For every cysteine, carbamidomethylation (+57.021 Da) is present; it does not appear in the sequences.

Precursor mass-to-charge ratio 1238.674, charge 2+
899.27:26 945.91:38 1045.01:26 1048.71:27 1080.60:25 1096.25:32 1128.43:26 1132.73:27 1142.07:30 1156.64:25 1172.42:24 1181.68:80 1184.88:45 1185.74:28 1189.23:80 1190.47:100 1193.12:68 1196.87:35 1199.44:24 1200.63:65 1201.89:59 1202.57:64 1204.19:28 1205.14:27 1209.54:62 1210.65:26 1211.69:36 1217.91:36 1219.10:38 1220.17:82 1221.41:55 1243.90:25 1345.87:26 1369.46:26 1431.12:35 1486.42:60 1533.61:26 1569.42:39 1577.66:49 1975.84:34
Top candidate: [+43.0058]-QYAPLLAVFSSQGQSELILLQK (prob. 40%) / other (prob. 60%)
Precursor neutral mass: 2475.333 Da
Ions assigned:
899.27,b8
1128.43,y10
1202.57,b11-H2O
1533.61,b14
1577.66,y14
1975.84,b18

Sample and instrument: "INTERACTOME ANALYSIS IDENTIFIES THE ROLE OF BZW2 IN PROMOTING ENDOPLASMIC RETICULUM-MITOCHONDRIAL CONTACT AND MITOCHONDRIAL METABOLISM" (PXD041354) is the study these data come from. The biological material was derived from Homo sapiens. Recorded for this sample: strain: HEK293; material: cells; genotype: stable BZW2 expression; extract: anti-FLAG immunoprecipitation. Proteins were cut into peptides with trypsin. MS/MS on Orbitrap Fusion, fragmentation by CID. Fragment m/z values are accurate only to about 0.5.